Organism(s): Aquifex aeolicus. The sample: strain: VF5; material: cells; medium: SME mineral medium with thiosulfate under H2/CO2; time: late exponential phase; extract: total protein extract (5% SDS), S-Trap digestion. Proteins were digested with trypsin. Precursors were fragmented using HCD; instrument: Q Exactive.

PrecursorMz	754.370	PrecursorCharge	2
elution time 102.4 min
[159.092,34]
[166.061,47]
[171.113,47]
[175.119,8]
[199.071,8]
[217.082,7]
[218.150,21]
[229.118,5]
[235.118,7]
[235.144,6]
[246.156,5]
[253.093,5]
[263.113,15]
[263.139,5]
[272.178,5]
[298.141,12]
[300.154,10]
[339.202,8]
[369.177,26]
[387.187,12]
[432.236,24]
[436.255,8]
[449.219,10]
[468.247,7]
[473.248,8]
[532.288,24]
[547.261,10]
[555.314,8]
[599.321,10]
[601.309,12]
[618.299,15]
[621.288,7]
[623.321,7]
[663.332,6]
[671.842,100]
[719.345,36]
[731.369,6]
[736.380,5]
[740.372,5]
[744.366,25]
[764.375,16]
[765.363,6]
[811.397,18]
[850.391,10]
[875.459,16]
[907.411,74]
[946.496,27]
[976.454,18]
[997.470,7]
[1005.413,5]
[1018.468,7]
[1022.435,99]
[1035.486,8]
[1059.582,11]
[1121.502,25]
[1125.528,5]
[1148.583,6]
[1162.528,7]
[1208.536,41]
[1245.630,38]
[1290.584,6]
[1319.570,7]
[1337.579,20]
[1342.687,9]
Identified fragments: 159.092 is imm W; 166.061 is b1; 218.150 is y2; 235.118 is a2; 263.113 is b2; 339.202 is int. PIQ; 436.255 is int. PPIQ; 473.248 is b4; 532.288 is y4; 599.321 is int. PPIQY; 601.309 is b5; 623.321 is y10^2; 663.332 is y11-NH3^2; 671.842 is y11^2; 736.380 is a6; 744.366 is y6; 764.375 is b6; 976.454 is b8; 1018.468 is y8-NH3; 1035.486 is y8; 1148.583 is y9; 1162.528 is b9; 1245.630 is y10; 1290.584 is b10; 1342.687 is y11
ID: (+27.99)-HPPIQYPDWQAK
Probability correct: 75%
Next best: n/a
Neutral mass: 1506.725 Da